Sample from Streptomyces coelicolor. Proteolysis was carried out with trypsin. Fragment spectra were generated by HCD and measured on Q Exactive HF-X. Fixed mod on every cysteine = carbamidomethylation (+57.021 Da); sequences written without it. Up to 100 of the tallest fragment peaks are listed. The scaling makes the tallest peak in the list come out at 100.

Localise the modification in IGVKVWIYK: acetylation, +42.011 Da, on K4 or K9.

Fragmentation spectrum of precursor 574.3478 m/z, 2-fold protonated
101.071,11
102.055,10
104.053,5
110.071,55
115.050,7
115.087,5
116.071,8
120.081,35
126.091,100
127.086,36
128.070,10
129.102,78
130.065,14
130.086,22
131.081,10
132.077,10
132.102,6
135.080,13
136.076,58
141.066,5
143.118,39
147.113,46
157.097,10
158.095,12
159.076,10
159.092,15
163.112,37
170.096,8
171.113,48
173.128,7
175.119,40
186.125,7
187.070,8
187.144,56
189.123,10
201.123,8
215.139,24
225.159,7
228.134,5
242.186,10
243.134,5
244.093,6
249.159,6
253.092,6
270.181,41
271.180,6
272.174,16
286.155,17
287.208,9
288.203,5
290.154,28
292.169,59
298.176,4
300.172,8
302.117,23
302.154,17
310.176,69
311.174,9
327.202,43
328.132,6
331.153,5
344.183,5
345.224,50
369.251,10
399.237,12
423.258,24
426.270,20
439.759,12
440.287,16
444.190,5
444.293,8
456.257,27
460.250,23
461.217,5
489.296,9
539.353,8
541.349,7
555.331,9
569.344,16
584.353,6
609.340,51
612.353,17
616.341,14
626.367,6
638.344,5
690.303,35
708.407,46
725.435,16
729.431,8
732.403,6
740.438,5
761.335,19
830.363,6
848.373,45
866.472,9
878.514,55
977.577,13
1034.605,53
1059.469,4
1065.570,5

The modification is assigned to K4: IGVK(ac)VWIYK. What is seen for y2+ at 310.176, y4+ at 609.340 and y5+ at 708.407 fits K4 and does not fit K9.

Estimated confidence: secure
Identified fragments:
K(ac)-NH3 immonium	126.091
y1-H2O+	129.102
y2+	310.176
Y immonium	136.076
y6+	878.514
y8+	1034.605
y4+	609.340
b2+	171.113
y5+	708.407
y1+	147.113
int(GVK(ac))	327.202
b3+	270.181
a2+	143.118
int(K(ac)VW)	456.257
y3+	423.258
y1-NH3+	130.086
int(GVK(ac)V)	426.270
b6+	725.435
int(K(ac)VWI)	569.344
b4+	440.287
W immonium	159.092
y7+	977.577
int(VWI)	399.237
y6++	439.759
int(VK(ac)V)	369.251
a3+	242.186
int(VK(ac)VW)	555.331
y7++	489.296
b5+	539.353